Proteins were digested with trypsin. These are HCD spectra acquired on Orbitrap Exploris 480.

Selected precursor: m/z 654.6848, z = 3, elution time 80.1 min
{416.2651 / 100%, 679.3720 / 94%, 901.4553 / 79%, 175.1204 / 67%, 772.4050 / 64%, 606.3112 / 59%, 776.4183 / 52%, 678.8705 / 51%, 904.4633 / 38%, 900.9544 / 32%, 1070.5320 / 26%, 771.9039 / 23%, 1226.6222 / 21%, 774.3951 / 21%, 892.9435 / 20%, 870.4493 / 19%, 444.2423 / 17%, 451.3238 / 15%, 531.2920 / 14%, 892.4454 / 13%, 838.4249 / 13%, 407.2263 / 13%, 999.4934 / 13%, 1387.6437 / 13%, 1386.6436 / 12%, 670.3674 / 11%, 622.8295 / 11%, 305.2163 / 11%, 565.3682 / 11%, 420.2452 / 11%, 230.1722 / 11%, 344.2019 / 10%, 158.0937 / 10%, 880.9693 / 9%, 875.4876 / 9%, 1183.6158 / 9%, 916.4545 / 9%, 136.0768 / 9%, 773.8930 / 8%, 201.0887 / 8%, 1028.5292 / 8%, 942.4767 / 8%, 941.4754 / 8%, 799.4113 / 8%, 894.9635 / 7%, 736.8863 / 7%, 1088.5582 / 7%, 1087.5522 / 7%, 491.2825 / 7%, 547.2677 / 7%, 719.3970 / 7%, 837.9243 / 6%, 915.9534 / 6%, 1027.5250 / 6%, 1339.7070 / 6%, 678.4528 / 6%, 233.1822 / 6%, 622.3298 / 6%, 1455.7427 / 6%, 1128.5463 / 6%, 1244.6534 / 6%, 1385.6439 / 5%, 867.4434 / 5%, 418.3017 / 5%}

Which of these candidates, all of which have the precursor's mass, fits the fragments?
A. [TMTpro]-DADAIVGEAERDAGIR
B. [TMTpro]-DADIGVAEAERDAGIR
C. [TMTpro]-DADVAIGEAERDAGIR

[TMTpro]-DADIGVAEAERDAGIR, option B. Matches (b and y ions) = 12 for A, 17 for B and 13 for C.

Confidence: 99%
Explained peaks: 158.0937 -> y1-NH3, 175.1204 -> y1, 201.0887 -> int. AE, 305.2163 -> tag ion, 344.2019 -> y6²⁺, 416.2651 -> y4, 420.2452 -> b1, 444.2423 -> y8²⁺, 491.2825 -> b2, 531.2920 -> y5, 606.3112 -> b3, 622.3298 -> y12²⁺, 670.3674 -> y6-NH3, 678.8705 -> y13²⁺, 719.3970 -> b4, 771.9039 -> y15²⁺, 773.8930 -> b12²⁺, 776.4183 -> b5, 799.4113 -> y7-NH3, 837.9243 -> b14²⁺, 870.4493 -> y8-NH3, 875.4876 -> b6, 999.4934 -> y9-NH3, 1070.5320 -> y10-NH3, 1087.5522 -> y10, 1088.5582 -> y10 iso1, 1226.6222 -> y12-NH3, 1339.7070 -> y13-NH3